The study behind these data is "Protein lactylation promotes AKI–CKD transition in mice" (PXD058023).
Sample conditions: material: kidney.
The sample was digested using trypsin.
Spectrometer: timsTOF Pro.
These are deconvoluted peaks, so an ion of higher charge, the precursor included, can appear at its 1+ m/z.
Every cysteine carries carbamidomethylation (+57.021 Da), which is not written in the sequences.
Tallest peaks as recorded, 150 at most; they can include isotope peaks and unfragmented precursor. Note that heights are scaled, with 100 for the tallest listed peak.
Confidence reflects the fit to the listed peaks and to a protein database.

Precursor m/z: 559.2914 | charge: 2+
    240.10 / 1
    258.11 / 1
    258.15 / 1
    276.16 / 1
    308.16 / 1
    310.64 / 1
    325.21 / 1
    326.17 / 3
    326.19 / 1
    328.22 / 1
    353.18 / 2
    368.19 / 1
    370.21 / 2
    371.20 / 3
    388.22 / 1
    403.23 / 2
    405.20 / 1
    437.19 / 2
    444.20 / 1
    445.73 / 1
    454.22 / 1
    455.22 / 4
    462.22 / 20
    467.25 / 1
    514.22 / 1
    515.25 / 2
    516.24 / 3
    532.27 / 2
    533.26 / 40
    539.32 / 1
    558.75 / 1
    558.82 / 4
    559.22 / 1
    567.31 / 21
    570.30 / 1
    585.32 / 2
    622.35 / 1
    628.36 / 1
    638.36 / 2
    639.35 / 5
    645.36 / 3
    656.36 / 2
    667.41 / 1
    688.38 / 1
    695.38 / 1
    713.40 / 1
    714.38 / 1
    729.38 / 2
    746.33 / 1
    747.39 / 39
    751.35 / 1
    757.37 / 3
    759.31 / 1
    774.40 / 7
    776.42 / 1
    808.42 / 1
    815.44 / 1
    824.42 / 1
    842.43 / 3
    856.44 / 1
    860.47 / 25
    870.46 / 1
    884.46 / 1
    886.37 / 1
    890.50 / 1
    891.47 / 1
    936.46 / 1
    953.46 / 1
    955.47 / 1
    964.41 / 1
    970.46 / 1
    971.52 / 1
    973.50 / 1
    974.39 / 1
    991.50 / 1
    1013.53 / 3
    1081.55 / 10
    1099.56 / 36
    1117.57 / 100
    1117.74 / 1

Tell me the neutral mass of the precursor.
1116.568 Da, obtained as 2 × (m/z − 1.00728).

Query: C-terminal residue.
That is lysine (K).

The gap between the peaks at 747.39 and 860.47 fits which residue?
Delta = 113.08; match: leucine or isoleucine (L/I) (residue mass 113.08).

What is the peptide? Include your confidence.
* EQIK[hydroxyisobutyryl]AGEEK - fairly high

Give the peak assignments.
276.16 y2+ +EK; 405.20 y3+ +E; 462.22 y4+ +G; 533.26 y5+ +A; 747.39 y6+ +K[hydroxyisobutyryl]; 860.47 y7+ +I; 258.11 b2+ +EQ; 371.20 b3+ +I; 585.32 b4+ +K[hydroxyisobutyryl]; 656.36 b5+ +A; 842.43 b7+ +GE; 258.15 y2-H2O+; 444.20 y4-H2O+; 515.25 y5-H2O+; 729.38 y6-H2O+; 240.10 b2-H2O+; 353.18 b3-H2O+; 567.31 b4-H2O+; 638.36 b5-H2O+; 695.38 b6-H2O+; 824.42 b7-H2O+; 953.46 b8-H2O+; 1117.57 p+; 328.22 int IK[hydroxyisobutyryl]

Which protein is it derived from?
Aminoacyl tRNA synthase complex-interacting multifunctional protein 1 (Aimp1, P31230), residues 112 to 120.

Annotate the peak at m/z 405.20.
The peak at m/z 405.20 comes from y3+, that is, the last 3 residues (EEK), charge 1+.

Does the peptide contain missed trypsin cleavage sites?
Zero.

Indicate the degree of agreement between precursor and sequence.
Calculation gives m/z 559.2904, hence an error of +1.8 ppm.